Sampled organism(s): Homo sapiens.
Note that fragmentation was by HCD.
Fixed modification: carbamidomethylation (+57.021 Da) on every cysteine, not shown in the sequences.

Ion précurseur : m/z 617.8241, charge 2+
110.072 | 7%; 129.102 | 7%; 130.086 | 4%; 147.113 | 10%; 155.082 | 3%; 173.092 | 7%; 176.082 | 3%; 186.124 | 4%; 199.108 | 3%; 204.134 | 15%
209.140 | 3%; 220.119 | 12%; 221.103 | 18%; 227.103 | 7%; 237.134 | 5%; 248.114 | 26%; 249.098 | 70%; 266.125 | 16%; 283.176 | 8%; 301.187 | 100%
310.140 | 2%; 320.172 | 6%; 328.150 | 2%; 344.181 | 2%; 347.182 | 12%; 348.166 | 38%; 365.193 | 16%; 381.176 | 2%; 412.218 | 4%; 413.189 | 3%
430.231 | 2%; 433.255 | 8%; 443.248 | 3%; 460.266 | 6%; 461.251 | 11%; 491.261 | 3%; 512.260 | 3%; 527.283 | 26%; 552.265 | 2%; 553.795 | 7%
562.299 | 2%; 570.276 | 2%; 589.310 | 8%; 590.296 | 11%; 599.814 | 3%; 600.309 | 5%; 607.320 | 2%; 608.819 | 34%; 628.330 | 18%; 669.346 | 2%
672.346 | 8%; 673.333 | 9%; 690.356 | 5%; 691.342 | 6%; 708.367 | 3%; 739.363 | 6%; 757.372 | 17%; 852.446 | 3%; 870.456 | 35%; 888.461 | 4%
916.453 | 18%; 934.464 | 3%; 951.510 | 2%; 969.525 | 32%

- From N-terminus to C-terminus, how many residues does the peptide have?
  11 residues in total.

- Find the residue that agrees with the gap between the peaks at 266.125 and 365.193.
  Difference 99.068, in line with valine (V) (residue mass 99.068).

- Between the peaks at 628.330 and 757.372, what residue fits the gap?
  A residue mass of 129.043, that of glutamate (E), matches the observed gap of 129.042.

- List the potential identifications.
  QHVIETPEPGK (99%)

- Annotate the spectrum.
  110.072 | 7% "immonium H"; 129.102 | 7% "y1-H2O"; 130.086 | 4% "y1-NH3"; 147.113 | 10% "y1"; 155.082 | 3% "int. PG"; 173.092 | 7% "?"; 176.082 | 3% "?"; 186.124 | 4% "y2-H2O"; 199.108 | 3% "int. TP"; 204.134 | 15% "y2"
209.140 | 3% "int. HV-CO"; 220.119 | 12% "?"; 221.103 | 18% "?"; 227.103 | 7% "int. PE"; 237.134 | 5% "int. HV"; 248.114 | 26% "b2-H2O"; 249.098 | 70% "b2-NH3"; 266.125 | 16% "b2"; 283.176 | 8% "y3-H2O"; 301.187 | 100% "y3"
310.140 | 2% "int. ETP-H2O"; 320.172 | 6% "?"; 328.150 | 2% "int. ETP"; 344.181 | 2% "int. IET"; 347.182 | 12% "b3-H2O"; 348.166 | 38% "b3-NH3"; 365.193 | 16% "b3"; 381.176 | 2% "int. PEPG"; 412.218 | 4% "y4-H2O"; 413.189 | 3% "?"
430.231 | 2% "y4"; 433.255 | 8% "?"; 443.248 | 3% "int. VIET"; 460.266 | 6% "b4-H2O"; 461.251 | 11% "b4-NH3"; 491.261 | 3% "?"; 512.260 | 3% "?"; 527.283 | 26% "y5"; 552.265 | 2% "?"; 553.795 | 7% "y10++"
562.299 | 2% "?"; 570.276 | 2% "?"; 589.310 | 8% "b5-H2O"; 590.296 | 11% "b5-NH3"; 599.814 | 3% "?"; 600.309 | 5% "?"; 607.320 | 2% "b5"; 608.819 | 34% "prec-H2O++"; 628.330 | 18% "y6"; 669.346 | 2% "?"
672.346 | 8% "?"; 673.333 | 9% "?"; 690.356 | 5% "b6-H2O"; 691.342 | 6% "b6-NH3"; 708.367 | 3% "b6"; 739.363 | 6% "y7-H2O"; 757.372 | 17% "y7"; 852.446 | 3% "y8-H2O"; 870.456 | 35% "y8"; 888.461 | 4% "?"
916.453 | 18% "b8-H2O"; 934.464 | 3% "b8"; 951.510 | 2% "y9-H2O"; 969.525 | 32% "y9"

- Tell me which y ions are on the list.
  y1, y2, y3, y4, y5, y6, y7, y8, y9 and y10.

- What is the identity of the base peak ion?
  At m/z 301.187 the ion is y3, which denotes the last 3 residues (PGK), charge 1+.

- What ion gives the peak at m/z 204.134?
  m/z 204.134: y2, the last 2 residues (GK), charge 1+.

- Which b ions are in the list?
  b2, b3, b5, b6 and b8.